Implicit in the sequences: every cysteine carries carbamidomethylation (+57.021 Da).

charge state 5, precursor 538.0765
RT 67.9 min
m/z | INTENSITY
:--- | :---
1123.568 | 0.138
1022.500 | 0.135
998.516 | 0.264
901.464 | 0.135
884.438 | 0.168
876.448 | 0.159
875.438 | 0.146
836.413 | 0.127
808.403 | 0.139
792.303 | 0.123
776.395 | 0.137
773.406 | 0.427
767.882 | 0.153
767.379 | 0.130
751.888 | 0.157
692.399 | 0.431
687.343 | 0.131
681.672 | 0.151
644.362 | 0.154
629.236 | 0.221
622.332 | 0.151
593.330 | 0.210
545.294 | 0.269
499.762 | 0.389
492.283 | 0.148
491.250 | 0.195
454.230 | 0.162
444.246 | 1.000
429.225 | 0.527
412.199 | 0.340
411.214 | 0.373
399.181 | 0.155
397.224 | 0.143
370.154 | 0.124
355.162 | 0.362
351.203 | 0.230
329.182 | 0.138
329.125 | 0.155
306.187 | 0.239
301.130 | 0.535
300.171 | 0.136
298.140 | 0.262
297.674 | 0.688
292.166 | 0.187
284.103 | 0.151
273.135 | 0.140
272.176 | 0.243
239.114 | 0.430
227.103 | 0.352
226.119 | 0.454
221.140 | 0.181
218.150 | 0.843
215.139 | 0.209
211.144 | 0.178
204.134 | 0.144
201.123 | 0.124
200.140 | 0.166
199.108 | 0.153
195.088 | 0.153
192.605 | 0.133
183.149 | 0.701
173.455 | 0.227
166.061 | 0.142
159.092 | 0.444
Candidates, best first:
- KYHPIWLNTHFNHPQEVTPEAK	firm, 99%
Modifications: none
Chemical formula: C125H180N34O33
Precursor mass error: +0.3 ppm
Protein match: L-lysine 2,3-aminomutase (kamA, Q8RHX4)
Position in protein: 223-244
Organism: Fusobacterium nucleatum
Precursor neutral mass: 2685.346 Da
Residues the ladder does not order: K1-Y2, P4-T9, H10-N12, P19-E20, A21-K22
Marked peaks: 444.246 [y4] | 218.150 [y2] | 183.149 [int PI-28] | 301.130 [int YH] | 429.225 [b3] | 226.119 [int PQ] | 159.092 [imm(W)] | 773.406 [y7] | 499.762 [y9(2+)] | 411.214 [b3-18] | 355.162 [int PQE] | 227.103 [int PE] | 412.199 [b3-17] | 545.294 [y5] | 998.516 [y9] | 298.140 [int PEA] | 272.176 [int IW-28] | 491.250 [y9-17(2+)] | 292.166 [b2] | 211.144 [int PI] | 884.438 [y8-17] | 200.140 [y2-18] | 454.230 [int PQEV] | 399.181 [int HFN] | 644.362 [y6] | 199.108 [int TP] | 767.882 [b12-17(2+)] | 681.672 [b16(3+)] | 622.332 [b5-17] | 397.224 [int PIW] | 273.135 [int YH-28] | 329.182 [y3-18] | 776.395 [b12(2+)] | 300.171 [int IW] | 901.464 [y8] | 767.379 [y13(2+)] | 836.413 [b13-17(2+)] | 201.123 [y2-17]
Probably mixed in: THMGSDYKVEIFGK (3+), giving 204.134 [y2] | 239.114 [b2] | 351.203 [y3] | 370.154 [b3] | 593.330 [y5] | 629.236 [b6] | 692.399 [y6] | 792.303 [b7]

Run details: Sample from Fusobacterium nucleatum subsp. nucleatum ATCC 23726. Sample details: strain: ATCC 23726; material: cells; genome: NZ_CP028109.1. Digestion of the proteins employed trypsin. Run on Orbitrap Fusion, fragmented with HCD.